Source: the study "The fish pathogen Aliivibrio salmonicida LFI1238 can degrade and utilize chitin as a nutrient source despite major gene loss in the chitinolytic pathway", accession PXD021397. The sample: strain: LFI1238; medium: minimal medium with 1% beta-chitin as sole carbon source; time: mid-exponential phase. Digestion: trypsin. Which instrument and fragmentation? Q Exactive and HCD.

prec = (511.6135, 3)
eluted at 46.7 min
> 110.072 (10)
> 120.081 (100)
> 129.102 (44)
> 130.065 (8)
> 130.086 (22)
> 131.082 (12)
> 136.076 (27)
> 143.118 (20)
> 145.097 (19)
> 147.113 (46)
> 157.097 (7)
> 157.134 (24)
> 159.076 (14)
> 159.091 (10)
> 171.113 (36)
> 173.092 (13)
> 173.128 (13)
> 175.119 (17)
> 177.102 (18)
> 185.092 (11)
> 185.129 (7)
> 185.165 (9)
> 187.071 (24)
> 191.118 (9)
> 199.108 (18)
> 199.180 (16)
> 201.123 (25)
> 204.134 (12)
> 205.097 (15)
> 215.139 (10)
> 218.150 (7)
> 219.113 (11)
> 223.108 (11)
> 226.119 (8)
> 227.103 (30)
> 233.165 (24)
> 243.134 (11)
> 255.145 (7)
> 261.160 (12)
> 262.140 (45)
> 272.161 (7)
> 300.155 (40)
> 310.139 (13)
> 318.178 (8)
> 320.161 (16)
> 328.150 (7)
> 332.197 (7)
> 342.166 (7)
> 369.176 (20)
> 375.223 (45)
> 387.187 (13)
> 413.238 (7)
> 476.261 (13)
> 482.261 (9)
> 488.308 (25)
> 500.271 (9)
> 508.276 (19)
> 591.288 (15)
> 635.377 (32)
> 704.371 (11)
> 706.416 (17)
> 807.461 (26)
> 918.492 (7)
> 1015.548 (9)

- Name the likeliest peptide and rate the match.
  LGELSPETAFILDK
Match probability: 99%
Other possibilities: none found

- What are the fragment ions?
  y1 (147.113) | y2 (262.140) | y3 (375.223) | y4 (488.308) | y5 (635.377) | y6 (706.416) | y7 (807.461) | b2 (171.113) | b3 (300.155) | b4 (413.238) | b5 (500.271) | y1-H2O (129.102) | y1-NH3 (130.086) | y8-H2O (918.492) | y9-H2O (1015.548) | y9-H2O²⁺ (508.276) | b5-H2O (482.261) | a2 (143.118) | a3 (272.161) | internal-TA-CO (145.097) | internal-SP-CO (157.097) | internal-GE-CO (159.076) | internal-TA (173.092) | internal-LS-CO (173.128) | internal-SP (185.092) | internal-GE (187.071) | internal-AF-CO (191.118) | internal-PE-CO (199.108) | internal-LS (201.123) | internal-EL-CO (215.139) | internal-AF (219.113) | internal-PE (227.103) | internal-FI-CO (233.165) | internal-EL (243.134) | internal-FI (261.160) | internal-PET-H2O (310.139) | internal-TAF (320.161) | internal-PET (328.150) | internal-AFI (332.197) | internal-GELS (387.187) | F immonium (120.081)

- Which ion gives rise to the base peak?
  m/z 120.081 is labelled F immonium, which refers to the immonium ion of phenylalanine.